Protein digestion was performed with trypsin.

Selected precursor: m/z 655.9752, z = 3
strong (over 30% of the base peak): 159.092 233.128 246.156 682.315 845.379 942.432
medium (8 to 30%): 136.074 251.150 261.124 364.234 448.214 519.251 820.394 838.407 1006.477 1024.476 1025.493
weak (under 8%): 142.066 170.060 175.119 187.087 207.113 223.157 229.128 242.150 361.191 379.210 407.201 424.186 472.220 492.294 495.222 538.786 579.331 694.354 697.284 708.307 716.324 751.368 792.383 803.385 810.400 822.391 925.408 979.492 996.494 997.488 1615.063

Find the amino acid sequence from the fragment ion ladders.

Taking the precursor at m/z 655.9752 with its charge of 3+, we get a neutral mass of 1964.904 Da.

y series, read from the C-terminus, starting from water plus a proton (19.018):
y1 175.119: +156.101 = R
y2 246.156: +71.037 = A
y4 448.214: +202.058 = a gap that could be A + M, or D + S
y5 519.251: +71.037 = A
y6 682.315: +163.064 = Y
y7 845.379: +163.064 = Y
y8 942.432: +97.053 = P
Intact peptide (MH+) less the final y ion: 1023.48 = residues not identified by this step

b series, N-terminal end first, starting from the mass of a proton (1.007):
b2 251.150: +250.143 = a gap that could be H + L/I
b3 364.234: +113.084 = L/I
b4 492.294: +128.060 = Q
b5 579.331: +87.037 = S
b6 694.354: +115.023 = D
b7 751.368: +57.014 = G
b8 838.407: +87.039 = S
b9 1024.476: +186.069 = W

Sequence with mass gaps: <250.143>LQSDGSWPYYA<202.058>AR. I and L are not distinguished.

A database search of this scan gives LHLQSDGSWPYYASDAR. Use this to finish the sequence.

250.143 Da is LH, whose residues add up to 250.143.
202.058 Da is SD, whose residues add up to 202.059.
Calculated mass 1964.902 Da; observed 1964.904 Da.

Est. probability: 99%
Ions assigned: 136.07 = imm Y | 159.09 = imm W | 175.12 = y1 | 223.16 = a2 | 229.13 = y2-NH3 | 233.13 = PY-CO internal | 242.15 = LQ internal | 246.16 = y2 | 251.15 = b2 | 261.12 = PY internal | 364.23 = b3 | 379.21 = HLQ internal | 424.19 = PYY internal | 448.21 = y4 | 492.29 = b4 | 495.22 = PYYA internal | 519.25 = y5 | 579.33 = b5 | 682.32 = y6 | 694.35 = b6 | 697.28 = PYYASD internal | 751.37 = b7 | 820.39 = b8-H2O | 838.41 = b8 | 845.38 = y7 | 925.41 = y8-NH3 | 942.43 = y8 | 996.49 = a9 | 1006.48 = b9-H2O | 1024.48 = b9